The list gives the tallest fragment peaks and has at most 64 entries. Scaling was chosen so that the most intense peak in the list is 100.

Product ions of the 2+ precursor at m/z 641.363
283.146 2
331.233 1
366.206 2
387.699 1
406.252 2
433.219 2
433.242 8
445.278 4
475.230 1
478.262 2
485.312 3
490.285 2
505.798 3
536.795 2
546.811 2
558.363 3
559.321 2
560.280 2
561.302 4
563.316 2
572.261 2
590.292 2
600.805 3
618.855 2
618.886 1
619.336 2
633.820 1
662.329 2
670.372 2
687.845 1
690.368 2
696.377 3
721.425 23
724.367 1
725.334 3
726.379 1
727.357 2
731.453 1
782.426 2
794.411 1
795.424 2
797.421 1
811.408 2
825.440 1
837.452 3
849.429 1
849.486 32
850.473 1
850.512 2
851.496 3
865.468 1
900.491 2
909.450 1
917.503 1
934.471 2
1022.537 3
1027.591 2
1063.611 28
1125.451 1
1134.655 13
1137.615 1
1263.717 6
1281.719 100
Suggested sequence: FAK(+86.04)QYINAIK
Confidence: 90%
PTMs: hydroxyisobutyrylation on K3 | Chemical formula: C61H96N14O16 | Monoisotopic mass: 1280.7129 Da | Bond coverage: 8 of 9 | Neutral mass: 1280.711 Da | Residues whose order the peaks leave open: I9-K10
Peak labels: 1281.72: p, 849.49: y7, 1063.61: y8, 721.43: y6, 1134.66: y9, 433.24: b3, 445.28: y4, 561.30: b4, 696.38: a5, 1022.54: b8, 558.36: y5, 837.45: b6, 559.32: y9-NH3++, 934.47: b7-NH3, 331.23: y3, 724.37: b5

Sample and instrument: The material is from Mus musculus. Sample conditions: material: kidney. The digesting enzyme was trypsin. The measurements were made on timsTOF Pro. Where isotope peaks gave a fragment's charge, it was converted to its singly charged m/z.